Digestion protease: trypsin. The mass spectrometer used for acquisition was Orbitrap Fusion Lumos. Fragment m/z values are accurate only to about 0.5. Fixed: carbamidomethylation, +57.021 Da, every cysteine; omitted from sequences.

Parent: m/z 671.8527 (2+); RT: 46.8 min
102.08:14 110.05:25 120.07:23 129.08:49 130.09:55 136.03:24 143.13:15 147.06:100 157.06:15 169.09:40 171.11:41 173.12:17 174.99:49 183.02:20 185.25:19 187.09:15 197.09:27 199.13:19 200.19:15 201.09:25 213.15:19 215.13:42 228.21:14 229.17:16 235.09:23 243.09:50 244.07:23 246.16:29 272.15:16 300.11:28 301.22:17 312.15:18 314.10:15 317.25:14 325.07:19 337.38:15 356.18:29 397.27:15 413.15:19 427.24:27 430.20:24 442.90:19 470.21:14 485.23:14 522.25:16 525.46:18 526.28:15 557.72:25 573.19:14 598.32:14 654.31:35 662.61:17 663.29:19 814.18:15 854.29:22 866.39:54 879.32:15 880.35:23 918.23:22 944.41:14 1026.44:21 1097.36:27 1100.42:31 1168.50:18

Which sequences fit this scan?
- LEANDDRIVAVQ | 99%

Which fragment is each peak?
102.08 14 ?
110.05 25 ?
120.07 23 ?
129.08 49 y1-H2O
130.09 55 ?
136.03 24 ?
143.13 15 ?
147.06 100 y1
157.06 15 ?
169.09 40 ?
171.11 41 ?
173.12 17 ?
174.99 49 ?
183.02 20 ?
185.25 19 ?
187.09 15 ?
197.09 27 ?
199.13 19 ?
200.19 15 ?
201.09 25 ?
213.15 19 ?
215.13 42 a2
228.21 14 ?
229.17 16 ?
235.09 23 ?
243.09 50 b2
244.07 23 ?
246.16 29 y2
272.15 16 ?
300.11 28 y3-NH3
301.22 17 ?
312.15 18 ?
314.10 15 b3
317.25 14 y3
325.07 19 ?
337.38 15 ?
356.18 29 ?
397.27 15 ?
413.15 19 ?
427.24 27 ?
430.20 24 ?
442.90 19 ?
470.21 14 ?
485.23 14 ?
522.25 16 ?
525.46 18 ?
526.28 15 ?
557.72 25 ?
573.19 14 ?
598.32 14 ?
654.31 35 ?
662.61 17 ?
663.29 19 ?
814.18 15 ?
854.29 22 ?
866.39 54 ?
879.32 15 ?
880.35 23 ?
918.23 22 ?
944.41 14 ?
1026.44 21 b9
1097.36 27 ?
1100.42 31 y10
1168.50 18 ?

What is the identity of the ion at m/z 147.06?
That peak, m/z 147.06, is y1: the last residue (Q), charge 1+.

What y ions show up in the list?
y1, y2, y3 and y10.

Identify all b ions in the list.
b2, b3 and b9.

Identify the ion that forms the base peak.
mz=147.06; ion=y1; description=the last residue (Q), charge 1+